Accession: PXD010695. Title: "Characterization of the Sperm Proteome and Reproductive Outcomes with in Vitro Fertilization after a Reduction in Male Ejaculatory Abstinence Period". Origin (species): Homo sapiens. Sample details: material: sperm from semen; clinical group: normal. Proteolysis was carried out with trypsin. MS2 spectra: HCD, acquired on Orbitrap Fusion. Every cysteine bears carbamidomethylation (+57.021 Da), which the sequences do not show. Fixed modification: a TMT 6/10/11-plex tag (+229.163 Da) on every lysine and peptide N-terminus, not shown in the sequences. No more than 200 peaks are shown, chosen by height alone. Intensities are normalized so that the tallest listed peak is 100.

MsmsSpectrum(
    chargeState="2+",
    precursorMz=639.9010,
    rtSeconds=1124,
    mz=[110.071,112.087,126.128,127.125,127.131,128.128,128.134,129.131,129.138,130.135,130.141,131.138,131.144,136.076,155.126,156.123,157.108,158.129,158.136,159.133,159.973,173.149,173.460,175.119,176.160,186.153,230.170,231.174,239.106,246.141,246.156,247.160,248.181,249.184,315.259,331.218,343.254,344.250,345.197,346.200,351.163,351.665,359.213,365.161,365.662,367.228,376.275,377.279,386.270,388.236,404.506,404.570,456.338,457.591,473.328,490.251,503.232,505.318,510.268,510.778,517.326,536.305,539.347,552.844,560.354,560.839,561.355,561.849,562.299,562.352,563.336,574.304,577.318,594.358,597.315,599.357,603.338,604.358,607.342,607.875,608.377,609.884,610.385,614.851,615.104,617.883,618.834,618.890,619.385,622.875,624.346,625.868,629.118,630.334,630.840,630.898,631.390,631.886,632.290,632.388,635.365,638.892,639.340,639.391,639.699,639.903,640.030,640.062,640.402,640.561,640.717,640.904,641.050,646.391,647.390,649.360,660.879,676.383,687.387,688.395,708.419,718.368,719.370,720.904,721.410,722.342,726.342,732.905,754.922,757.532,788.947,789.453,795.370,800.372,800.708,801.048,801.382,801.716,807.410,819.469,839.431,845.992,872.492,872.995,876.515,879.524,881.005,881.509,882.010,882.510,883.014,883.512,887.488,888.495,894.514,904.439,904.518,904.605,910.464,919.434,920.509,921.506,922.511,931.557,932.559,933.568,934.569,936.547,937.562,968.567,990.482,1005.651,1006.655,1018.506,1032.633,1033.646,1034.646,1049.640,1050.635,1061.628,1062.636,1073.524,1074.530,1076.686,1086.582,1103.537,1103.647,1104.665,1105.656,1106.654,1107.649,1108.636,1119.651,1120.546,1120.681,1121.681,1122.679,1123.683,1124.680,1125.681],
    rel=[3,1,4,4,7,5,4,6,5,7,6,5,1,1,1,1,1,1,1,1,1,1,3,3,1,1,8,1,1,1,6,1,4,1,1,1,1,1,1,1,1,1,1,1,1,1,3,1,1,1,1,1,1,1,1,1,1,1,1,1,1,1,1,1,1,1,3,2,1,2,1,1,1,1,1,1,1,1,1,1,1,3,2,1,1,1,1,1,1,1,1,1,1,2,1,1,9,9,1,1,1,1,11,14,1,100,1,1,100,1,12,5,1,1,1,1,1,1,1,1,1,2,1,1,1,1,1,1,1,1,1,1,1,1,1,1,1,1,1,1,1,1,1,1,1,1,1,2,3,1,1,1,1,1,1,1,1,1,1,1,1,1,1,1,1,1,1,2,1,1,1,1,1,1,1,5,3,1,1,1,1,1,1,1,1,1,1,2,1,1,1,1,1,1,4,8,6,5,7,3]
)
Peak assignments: 112.087 = imm R-NH3, 126.128 = reporter ion, 127.125 = reporter ion, 127.131 = reporter ion, 128.128 = reporter ion, 128.134 = reporter ion, 129.131 = reporter ion, 129.138 = reporter ion, 130.135 = reporter ion, 130.141 = reporter ion, 131.138 = reporter ion, 131.144 = reporter ion, 157.108 = y1-H2O, 175.119 = y1, 230.170 = cleaved tag, 231.174 = cleaved tag iso1, 246.156 = y2, 247.160 = y2 iso1, 315.259 = a1, 343.254 = b1, 517.326 = b5++, 552.844 = b6++, 562.352 = int GKF, 630.898 = precursor-H2O++, 631.390 = precursor-NH3++, 631.886 = precursor-NH3++ iso1, 632.388 = precursor-NH3++ iso2, 639.903 = precursor++, 640.402 = precursor++ iso1, 640.904 = precursor++ iso2, 757.532 = b3, 879.524 = y5, 904.605 = b4, 936.547 = y6, 1005.651 = a5, 1006.655 = a5 iso1, 1033.646 = b5, 1034.646 = b5 iso1
Best match: IGKFEAR (good, 90%)
Mods: only the fixed ones; Molecular formula: C53[13C]8H101N13[15N]2O14; Calculated mass: 1277.7862 Da; Intensity explained: 65%; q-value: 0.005; Protein: Eukaryotic translation initiation factor 3 subunit I (EIF3I, Q13347)
Looks chimeric with: MELDGQK [z=2] - 376.275 = y1, 490.251 = b2, 561.355 = y3, 603.338 = b3, 676.383 = y4, 718.368 = b4